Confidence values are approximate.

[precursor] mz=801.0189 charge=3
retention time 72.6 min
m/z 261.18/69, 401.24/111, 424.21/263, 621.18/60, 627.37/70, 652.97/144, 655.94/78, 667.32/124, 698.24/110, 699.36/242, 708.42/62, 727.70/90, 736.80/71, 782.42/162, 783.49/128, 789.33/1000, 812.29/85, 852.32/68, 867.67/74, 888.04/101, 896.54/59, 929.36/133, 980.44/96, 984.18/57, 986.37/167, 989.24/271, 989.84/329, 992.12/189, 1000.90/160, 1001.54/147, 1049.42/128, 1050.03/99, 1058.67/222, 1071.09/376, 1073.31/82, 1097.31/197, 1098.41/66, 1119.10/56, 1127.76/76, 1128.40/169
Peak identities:
  261.18 y2 +NK
  424.21 y3 +Y
  667.32 y5 +GW
  782.42 y6 +D
  929.36 y7 +F
  986.37 y8 +G
  1073.31 y9 +S
  652.97 y12++ +GSS
  852.32 y16++
  888.04 y17++ +A
  1000.90 y19++ +PE
  1058.67 y20++ +D
  401.24 b3 +VWD
  627.37 b5 +PE
  698.24 b6 +A
  812.29 b7 +N
  1097.31 b10 +DGL
  621.18 b12++ +GS
  708.42 b14++ +SS
  736.80 b15++ +G
  896.54 b18++ +FDG
  989.84 b19++ +W
  1071.09 b20++ +Y
  1128.40 b21++ +N
  992.12 y19-H2O++
  1049.42 y20-H2O++
  655.94 b13-H2O++
  699.36 b14-H2O++
  727.70 b15-H2O++
  980.44 b19-H2O++
  1119.10 b21-H2O++
  1098.41 b10 M+1
Proposed sequence: VWDPEANDGLGSSSGFDGWYNK 0.99
Modified residues: none | Theoretical neutral mass: 2400.0295 Da | Mass error: +2.2 ppm | Explained intensity: 70% | Bonds covered: 16 of 21 | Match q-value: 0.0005 | From protein: Oligopeptide transport system substrate-binding protein (SAMN02745229_00303, A0A1M5QH46) | Residues: 598-619 | Protein's organism: Butyrivibrio fibrisolvens | Residues the ladder does not order: V1-W2, P4-E5, D8-L10, G11-S12

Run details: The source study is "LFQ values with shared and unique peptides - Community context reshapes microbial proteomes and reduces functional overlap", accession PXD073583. enzyme=trypsin. The peptide ions were fragmented by CID. Low-resolution MS/MS; allow 0.5 m/z on fragment masses.